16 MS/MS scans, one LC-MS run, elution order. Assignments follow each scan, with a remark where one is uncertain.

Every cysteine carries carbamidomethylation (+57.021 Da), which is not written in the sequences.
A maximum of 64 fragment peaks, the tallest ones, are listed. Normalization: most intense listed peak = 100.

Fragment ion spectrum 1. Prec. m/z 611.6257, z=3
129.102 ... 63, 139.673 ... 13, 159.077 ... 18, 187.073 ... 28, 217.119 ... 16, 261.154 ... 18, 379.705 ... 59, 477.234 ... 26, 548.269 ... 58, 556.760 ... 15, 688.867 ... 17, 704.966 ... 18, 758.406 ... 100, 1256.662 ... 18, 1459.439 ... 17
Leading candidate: GETDKAEESQPIASENK
Assignment confidence: strong, 90%
Peak annotations:
y2 261.15
y4 477.23
y5 548.27
y7 758.41
y7++ 379.71
b2 187.07
y1-H2O 129.10
a2 159.08

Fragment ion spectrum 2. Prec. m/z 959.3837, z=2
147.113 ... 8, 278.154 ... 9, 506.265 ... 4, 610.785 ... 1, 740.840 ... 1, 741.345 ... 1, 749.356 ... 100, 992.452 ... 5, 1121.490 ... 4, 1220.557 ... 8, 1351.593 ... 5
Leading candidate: no reliable match

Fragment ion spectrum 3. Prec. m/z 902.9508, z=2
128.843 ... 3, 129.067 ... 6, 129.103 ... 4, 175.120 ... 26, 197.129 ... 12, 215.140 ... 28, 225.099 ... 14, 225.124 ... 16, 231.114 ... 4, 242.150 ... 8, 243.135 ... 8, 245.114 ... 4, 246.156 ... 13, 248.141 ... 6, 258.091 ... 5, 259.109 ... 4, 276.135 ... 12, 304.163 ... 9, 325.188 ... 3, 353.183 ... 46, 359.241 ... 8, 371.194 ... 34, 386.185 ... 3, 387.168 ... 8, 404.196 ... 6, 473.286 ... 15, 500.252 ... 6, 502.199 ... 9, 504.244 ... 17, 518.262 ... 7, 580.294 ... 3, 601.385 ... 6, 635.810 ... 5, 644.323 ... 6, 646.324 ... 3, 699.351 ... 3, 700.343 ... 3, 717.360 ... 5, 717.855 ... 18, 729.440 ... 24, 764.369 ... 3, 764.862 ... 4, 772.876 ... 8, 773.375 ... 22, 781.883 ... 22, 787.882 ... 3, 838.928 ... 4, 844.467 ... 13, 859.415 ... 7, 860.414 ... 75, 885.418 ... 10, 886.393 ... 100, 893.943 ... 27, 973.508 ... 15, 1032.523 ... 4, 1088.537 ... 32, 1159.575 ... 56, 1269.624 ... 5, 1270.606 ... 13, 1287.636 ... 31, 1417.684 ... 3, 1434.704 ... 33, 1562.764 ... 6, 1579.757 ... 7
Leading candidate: no reliable match

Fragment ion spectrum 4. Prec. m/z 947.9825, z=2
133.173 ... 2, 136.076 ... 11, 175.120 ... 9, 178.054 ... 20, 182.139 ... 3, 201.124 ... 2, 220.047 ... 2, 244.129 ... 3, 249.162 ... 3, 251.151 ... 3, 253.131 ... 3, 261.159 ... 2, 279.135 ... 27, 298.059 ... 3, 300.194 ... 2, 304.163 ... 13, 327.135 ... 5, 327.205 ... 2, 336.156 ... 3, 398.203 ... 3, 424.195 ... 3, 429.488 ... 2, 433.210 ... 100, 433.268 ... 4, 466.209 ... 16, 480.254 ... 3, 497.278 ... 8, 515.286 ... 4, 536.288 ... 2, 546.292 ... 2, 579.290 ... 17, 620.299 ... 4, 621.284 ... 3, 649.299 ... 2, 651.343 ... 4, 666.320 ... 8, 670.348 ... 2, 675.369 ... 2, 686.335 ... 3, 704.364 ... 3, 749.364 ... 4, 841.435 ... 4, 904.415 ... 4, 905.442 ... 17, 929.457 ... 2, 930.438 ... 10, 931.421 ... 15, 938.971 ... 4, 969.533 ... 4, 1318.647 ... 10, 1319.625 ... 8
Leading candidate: no reliable match

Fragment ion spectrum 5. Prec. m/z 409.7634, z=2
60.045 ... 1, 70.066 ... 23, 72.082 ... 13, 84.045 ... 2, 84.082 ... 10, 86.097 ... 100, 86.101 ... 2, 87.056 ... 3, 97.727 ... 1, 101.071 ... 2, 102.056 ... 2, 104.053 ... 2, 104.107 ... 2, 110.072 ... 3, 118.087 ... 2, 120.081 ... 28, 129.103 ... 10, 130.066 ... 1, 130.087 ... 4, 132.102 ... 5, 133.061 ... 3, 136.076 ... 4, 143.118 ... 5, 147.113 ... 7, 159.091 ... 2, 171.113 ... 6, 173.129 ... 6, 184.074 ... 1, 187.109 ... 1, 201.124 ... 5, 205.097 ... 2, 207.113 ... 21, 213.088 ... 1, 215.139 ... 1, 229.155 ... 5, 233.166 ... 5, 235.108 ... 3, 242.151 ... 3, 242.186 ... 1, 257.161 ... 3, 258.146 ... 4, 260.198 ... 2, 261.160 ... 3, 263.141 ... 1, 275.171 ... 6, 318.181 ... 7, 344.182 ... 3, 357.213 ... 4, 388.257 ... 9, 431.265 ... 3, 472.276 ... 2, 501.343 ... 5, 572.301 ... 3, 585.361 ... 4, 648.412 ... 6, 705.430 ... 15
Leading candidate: LGFGIAIK
Assignment confidence: moderate, 70%
Peak annotations:
y1 147.11
y2 260.20
y5 501.34
y6 648.41
y7 705.43
b2 171.11
b3 318.18
y1-H2O 129.10
y1-NH3 130.09
y2-H2O 242.19
a2 143.12
GF internal 205.10
GIA internal 242.15
K-NH3 immonium 84.08
L/I immonium 86.10
F immonium 120.08

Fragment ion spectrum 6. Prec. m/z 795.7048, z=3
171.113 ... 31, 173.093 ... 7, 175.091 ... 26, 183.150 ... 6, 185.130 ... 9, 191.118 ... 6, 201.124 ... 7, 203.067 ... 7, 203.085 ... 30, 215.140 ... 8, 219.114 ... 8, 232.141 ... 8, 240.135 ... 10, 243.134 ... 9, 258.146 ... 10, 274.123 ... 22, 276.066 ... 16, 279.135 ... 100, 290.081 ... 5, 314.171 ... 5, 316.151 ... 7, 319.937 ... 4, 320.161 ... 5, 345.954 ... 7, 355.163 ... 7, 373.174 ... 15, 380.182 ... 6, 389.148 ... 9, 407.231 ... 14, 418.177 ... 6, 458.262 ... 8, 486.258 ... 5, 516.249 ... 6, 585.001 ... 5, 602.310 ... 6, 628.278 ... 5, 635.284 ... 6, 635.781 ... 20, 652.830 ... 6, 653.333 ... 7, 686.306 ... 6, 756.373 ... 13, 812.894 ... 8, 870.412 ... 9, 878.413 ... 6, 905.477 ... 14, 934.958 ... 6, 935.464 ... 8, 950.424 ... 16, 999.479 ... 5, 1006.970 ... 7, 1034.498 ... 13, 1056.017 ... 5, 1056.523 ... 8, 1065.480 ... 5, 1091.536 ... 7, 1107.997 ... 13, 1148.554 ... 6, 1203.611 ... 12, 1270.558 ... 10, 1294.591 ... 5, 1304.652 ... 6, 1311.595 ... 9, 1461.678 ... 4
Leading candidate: no reliable match

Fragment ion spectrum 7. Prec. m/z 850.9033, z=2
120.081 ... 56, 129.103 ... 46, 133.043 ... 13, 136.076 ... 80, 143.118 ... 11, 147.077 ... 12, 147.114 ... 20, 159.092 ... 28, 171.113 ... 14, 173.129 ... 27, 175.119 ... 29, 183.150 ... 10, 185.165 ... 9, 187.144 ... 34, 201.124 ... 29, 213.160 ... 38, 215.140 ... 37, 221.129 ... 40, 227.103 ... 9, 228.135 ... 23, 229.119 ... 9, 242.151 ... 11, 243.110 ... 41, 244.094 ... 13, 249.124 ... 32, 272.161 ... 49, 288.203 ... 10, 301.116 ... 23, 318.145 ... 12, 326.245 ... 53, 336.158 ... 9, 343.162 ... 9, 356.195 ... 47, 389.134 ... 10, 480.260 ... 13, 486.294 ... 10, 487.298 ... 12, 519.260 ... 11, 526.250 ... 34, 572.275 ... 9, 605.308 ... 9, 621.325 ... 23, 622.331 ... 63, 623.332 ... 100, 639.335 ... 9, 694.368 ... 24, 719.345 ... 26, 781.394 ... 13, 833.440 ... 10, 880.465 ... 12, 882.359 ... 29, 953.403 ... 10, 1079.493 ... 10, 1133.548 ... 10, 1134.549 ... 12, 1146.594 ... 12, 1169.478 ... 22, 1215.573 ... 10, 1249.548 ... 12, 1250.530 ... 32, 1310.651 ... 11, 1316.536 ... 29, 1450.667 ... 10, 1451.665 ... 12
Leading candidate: VANSNGDYVFTEWAK
Assignment confidence: moderate, 75%
Peak annotations:
y1 147.11
y6 781.39
y7 880.47
y10 1215.57
b2 171.11
y1-H2O 129.10
y2-NH3 201.12
a2 143.12
F immonium 120.08
Y immonium 136.08
W immonium 159.09

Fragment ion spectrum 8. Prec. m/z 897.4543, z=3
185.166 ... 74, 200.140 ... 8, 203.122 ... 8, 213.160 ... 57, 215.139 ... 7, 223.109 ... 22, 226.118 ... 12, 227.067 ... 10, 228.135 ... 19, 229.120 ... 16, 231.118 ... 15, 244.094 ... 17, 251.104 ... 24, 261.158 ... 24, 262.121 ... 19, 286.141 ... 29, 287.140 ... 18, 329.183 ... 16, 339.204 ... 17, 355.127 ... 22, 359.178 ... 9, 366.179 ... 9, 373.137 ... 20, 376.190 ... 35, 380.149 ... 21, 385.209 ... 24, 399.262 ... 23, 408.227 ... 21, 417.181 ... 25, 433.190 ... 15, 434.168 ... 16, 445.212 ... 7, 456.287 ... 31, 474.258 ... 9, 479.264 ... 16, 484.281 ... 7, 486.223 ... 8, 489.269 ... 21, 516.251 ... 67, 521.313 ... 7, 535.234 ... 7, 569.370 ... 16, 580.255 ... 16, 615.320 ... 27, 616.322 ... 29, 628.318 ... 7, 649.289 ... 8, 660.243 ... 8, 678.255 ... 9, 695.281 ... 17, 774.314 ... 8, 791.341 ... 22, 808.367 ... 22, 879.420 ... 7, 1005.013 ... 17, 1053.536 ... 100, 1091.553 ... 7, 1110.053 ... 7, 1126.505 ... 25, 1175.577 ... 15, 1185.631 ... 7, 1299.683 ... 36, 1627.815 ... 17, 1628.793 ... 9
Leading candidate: LVEDQPPGNLPYLKPDDVQYFDK
Assignment confidence: weak, 60%
Peak annotations:
y9 1126.51
y13 1627.82
y17++ 1005.01
y18++ 1053.54
b2 213.16
a2 185.17
EDQ-H2O internal 355.13
PPGN internal 366.18
EDQ internal 373.14
PPGNL internal 479.26

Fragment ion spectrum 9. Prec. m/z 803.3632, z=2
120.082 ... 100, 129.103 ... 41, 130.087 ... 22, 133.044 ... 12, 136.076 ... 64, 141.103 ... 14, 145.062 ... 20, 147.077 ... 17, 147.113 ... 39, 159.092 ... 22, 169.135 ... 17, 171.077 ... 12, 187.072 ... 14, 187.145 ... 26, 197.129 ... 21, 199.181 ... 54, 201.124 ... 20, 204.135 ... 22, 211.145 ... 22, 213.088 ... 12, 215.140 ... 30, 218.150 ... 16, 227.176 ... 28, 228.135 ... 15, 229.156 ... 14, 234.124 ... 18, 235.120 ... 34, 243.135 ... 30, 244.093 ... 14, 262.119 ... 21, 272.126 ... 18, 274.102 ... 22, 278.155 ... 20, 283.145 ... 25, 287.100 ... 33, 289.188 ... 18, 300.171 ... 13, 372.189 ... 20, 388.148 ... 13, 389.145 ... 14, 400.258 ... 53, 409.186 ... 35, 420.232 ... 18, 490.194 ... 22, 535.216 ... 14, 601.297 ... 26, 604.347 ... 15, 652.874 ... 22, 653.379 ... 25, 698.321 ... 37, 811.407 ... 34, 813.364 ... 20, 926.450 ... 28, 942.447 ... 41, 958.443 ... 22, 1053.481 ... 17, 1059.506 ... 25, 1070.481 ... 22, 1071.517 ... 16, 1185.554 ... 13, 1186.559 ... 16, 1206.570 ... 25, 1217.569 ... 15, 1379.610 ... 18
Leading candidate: not identified

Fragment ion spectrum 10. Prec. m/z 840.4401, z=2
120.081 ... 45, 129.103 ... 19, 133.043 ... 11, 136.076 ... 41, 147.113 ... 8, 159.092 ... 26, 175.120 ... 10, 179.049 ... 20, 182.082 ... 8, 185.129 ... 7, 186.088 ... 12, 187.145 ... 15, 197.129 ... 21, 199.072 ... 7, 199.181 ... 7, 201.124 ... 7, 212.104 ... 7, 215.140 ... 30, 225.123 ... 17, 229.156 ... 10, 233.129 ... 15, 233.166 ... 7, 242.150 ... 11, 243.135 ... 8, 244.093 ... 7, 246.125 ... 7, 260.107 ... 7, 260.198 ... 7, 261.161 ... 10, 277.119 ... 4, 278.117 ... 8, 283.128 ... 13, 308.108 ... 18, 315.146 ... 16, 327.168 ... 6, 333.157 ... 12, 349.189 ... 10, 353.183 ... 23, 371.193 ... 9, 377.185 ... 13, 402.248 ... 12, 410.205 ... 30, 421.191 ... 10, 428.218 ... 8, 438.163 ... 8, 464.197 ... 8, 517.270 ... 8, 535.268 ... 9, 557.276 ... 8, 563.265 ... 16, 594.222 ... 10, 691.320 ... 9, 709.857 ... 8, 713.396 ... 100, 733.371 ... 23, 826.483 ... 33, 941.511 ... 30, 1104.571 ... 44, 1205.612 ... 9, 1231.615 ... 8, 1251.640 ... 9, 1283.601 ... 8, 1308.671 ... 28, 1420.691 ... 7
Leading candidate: unidentified

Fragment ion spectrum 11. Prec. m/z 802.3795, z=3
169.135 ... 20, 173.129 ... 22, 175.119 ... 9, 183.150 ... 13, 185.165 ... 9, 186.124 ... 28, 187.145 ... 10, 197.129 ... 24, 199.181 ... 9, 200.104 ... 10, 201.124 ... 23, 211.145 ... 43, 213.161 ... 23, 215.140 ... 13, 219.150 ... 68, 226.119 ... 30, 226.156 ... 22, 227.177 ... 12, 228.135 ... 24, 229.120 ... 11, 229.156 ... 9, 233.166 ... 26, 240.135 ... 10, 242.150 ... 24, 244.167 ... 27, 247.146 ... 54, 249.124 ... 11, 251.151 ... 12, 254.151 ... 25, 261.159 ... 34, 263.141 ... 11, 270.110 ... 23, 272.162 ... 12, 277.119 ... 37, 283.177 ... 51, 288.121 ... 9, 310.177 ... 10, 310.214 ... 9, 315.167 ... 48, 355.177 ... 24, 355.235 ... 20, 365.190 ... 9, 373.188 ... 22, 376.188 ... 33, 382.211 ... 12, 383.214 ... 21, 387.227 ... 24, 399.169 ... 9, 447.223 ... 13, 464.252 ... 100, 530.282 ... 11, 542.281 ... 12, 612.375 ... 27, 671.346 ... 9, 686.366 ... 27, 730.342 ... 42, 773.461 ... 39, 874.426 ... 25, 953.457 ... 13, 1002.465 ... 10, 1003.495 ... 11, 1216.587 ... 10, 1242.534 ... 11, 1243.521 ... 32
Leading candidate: no confident match

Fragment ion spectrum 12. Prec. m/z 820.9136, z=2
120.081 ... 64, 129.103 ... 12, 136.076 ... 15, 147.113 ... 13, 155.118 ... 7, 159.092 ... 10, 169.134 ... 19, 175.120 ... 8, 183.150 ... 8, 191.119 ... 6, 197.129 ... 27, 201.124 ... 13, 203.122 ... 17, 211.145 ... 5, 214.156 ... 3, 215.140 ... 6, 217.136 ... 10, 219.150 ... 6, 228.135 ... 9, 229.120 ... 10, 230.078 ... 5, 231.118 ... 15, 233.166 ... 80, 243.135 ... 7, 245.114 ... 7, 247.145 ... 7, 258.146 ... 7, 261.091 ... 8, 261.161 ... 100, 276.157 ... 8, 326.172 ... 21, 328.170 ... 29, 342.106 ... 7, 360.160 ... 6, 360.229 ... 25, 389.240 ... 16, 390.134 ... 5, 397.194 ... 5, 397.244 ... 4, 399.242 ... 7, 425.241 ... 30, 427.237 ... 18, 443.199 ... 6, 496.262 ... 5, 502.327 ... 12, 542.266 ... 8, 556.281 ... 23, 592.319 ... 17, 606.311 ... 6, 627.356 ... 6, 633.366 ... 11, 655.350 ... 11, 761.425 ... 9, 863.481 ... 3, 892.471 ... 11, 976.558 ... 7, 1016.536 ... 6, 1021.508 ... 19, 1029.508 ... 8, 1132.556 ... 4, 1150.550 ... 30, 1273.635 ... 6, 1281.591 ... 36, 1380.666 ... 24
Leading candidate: no peptide assigned

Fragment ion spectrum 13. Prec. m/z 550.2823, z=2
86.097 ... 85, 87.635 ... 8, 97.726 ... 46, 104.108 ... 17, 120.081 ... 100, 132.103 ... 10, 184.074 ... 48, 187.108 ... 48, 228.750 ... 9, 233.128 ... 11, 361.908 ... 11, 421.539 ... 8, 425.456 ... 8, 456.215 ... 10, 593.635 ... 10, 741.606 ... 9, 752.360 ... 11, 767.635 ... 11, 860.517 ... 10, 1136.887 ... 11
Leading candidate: no peptide assigned

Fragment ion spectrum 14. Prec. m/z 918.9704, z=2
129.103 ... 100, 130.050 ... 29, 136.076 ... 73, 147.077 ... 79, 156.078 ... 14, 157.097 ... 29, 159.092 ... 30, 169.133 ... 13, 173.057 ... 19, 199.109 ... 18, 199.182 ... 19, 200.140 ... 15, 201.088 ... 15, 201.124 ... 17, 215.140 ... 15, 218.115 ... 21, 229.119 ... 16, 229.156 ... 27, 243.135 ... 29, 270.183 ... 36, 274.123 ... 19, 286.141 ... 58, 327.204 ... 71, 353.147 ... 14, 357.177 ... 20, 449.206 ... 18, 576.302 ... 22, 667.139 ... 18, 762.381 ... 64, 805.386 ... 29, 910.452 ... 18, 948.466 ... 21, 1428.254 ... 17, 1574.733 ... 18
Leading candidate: none found

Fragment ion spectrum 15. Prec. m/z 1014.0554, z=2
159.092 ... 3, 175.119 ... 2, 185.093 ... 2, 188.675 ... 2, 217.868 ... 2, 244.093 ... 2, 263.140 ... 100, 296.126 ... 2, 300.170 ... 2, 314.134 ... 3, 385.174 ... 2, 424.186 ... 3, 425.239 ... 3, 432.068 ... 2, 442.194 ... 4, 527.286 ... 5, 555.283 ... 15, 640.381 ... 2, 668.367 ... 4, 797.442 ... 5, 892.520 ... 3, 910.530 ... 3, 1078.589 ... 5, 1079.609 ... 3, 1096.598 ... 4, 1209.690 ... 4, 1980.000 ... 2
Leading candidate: not identified

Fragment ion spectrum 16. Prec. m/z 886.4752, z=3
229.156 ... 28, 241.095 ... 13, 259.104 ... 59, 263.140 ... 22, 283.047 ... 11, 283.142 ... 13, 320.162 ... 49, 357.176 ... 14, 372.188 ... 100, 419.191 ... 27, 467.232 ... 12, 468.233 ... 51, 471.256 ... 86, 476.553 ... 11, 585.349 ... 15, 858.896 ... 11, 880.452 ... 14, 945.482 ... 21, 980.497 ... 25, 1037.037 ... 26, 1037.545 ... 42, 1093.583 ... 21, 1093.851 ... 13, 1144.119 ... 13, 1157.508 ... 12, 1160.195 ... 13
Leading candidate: no peptide assigned

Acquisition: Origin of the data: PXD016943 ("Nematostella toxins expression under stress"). Sampled organism(s): Nematostella vectensis. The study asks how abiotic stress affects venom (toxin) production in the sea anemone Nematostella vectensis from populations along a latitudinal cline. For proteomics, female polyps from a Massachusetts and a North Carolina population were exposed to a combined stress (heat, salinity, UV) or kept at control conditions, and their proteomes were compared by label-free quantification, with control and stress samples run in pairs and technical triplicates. Sample conditions: material: whole polyps (3 females pooled); strain: North Carolina population; treatment: control (20 °C, normal conditions). Proteolytic enzyme: trypsin. MS instrument: Q Exactive | fragmentation: HCD.